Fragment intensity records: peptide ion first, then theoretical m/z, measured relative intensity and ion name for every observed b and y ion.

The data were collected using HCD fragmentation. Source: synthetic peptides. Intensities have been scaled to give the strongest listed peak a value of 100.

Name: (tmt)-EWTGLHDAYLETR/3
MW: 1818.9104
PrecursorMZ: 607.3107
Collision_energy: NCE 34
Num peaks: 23
175.119 18 y(1)
276.167 71 y(2)
359.213 12 b(1)
405.209 11 y(3)
477.256 21 b(6)(2+)
502.743 50 y(8)(2+)
518.293 25 y(4)
534.769 93 b(7)(2+)
545.292 9 b(2)
570.288 54 b(8)(2+)
587.796 4 y(10)(2+)
638.320 11 y(11)(2+)
646.340 13 b(3)
651.819 20 b(9)(2+)
681.357 38 y(5)
703.361 86 b(4)
708.361 5 b(10)(2+)
752.394 66 y(6)
772.883 8 b(11)(2+)
816.445 100 b(5)
823.407 3 b(12)(2+)
867.421 99 y(7)
1004.480 17 y(8)

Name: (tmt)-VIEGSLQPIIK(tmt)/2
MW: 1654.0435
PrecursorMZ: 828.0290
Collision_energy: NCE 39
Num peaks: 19
329.239 100 b(1)
376.276 80 y(1)
442.323 34 b(2)
489.360 40 y(2)
571.365 25 b(3)
602.444 4 y(3)
628.387 10 b(4)
699.497 65 y(4)
715.419 30 b(5)
827.555 11 y(5)
940.639 3 y(6)
956.561 32 b(7)
1027.671 2 y(7)
1053.614 1 b(8)
1084.693 5 y(8)
1166.698 3 b(9)
1213.735 3 y(9)
1279.782 1 b(10)
1326.819 1 y(10)

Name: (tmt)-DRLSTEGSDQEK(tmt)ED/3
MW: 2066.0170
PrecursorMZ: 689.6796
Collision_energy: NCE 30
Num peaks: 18
251.153 5 b(2)(2+)
345.197 11 b(1)
351.211 2 b(4)(2+)
401.735 3 b(5)(2+)
439.227 2 y(5)(2+)
466.256 31 b(6)(2+)
494.767 3 b(7)(2+)
538.283 5 b(8)(2+)
595.796 100 b(9)(2+)
620.345 22 y(3)
659.825 13 b(10)(2+)
724.347 16 b(11)(2+)
749.388 13 y(4)
861.921 5 y(13)(2+)
877.446 33 y(5)
992.473 4 y(6)
1136.527 10 y(8)
1190.585 4 b(9)

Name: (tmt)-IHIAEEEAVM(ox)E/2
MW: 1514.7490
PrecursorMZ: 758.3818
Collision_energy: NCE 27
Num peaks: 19
295.096 46 y(2)
343.254 2 b(1)
394.164 12 y(3)
397.242 3 b(5)(2+)
461.763 7 b(6)(2+)
465.201 3 y(4)
480.313 5 b(2)
526.285 39 b(7)(2+)
561.803 100 b(8)(2+)
593.397 7 b(3)
594.244 1 y(5)
611.337 24 b(9)(2+)
664.434 8 b(4)
684.855 22 b(10)(2+)
793.477 10 b(5)
922.520 10 b(6)
1051.562 24 b(7)
1122.599 47 b(8)
1221.668 55 b(9)

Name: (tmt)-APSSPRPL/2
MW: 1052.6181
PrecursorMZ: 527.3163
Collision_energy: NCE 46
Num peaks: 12
229.155 100 y(2)
301.207 94 b(1)
398.260 7 b(2)
413.243 9 b(6)(2+)
482.309 17 y(4)
485.292 35 b(3)
569.341 10 y(5)
572.324 58 b(4)
656.373 10 y(6)
669.377 5 b(5)
753.425 46 y(7)
825.478 4 b(6)

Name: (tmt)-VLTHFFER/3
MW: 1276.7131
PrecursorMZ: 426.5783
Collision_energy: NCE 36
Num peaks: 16
175.119 53 y(1)
226.119 4 y(3)(2+)
304.162 11 y(2)
329.239 80 b(1)
340.718 11 b(4)(2+)
368.182 13 y(5)(2+)
414.252 1 b(5)(2+)
418.706 2 y(6)(2+)
442.323 88 b(2)
451.230 57 y(3)
543.370 79 b(3)
598.298 100 y(4)
680.429 6 b(4)
735.357 12 y(5)
836.405 4 y(6)
949.489 3 y(7)

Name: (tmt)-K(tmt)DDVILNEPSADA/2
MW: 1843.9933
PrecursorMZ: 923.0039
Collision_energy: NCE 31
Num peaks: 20
205.082 7 y(2)
276.119 3 y(3)
363.151 6 y(4)
460.204 90 y(5)
571.863 31 b(6)(2+)
587.428 6 b(1)
589.246 4 y(6)
628.884 52 b(7)(2+)
693.406 100 b(8)(2+)
702.455 13 b(2)
741.932 17 b(9)(2+)
785.448 11 b(10)(2+)
817.482 24 b(3)
820.967 9 b(11)(2+)
878.480 31 b(12)(2+)
916.550 20 b(4)
1029.635 28 b(5)
1142.719 19 b(6)
1256.761 20 b(7)
1385.804 31 b(8)

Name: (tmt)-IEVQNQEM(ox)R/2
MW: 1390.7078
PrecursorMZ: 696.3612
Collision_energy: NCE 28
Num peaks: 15
175.119 88 y(1)
322.154 46 y(2)
343.254 100 b(1)
472.297 94 b(2)
571.365 43 b(3)
579.255 7 y(4)
693.298 20 y(5)
699.424 47 b(4)
813.467 21 b(5)
821.357 14 y(6)
920.425 31 y(7)
941.525 19 b(6)
1049.468 35 y(8)
1070.568 44 b(7)
1217.603 18 b(8)

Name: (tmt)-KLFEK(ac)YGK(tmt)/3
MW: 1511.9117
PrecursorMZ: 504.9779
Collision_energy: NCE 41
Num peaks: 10
298.684 1 y(3)(2+)
376.276 36 y(1)
433.297 100 y(2)
471.349 42 b(2)
596.361 59 y(3)
618.418 17 b(3)
747.460 16 b(4)
766.466 9 y(4)
895.509 2 y(5)
917.566 2 b(5)

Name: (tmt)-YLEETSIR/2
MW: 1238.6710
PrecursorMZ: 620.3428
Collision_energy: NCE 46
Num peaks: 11
175.119 100 y(1)
288.203 13 y(2)
375.235 9 y(3)
393.234 55 b(1)
476.283 22 y(4)
506.318 41 b(2)
605.325 13 y(5)
635.360 59 b(3)
764.403 45 b(4)
847.452 16 y(7)
865.450 15 b(5)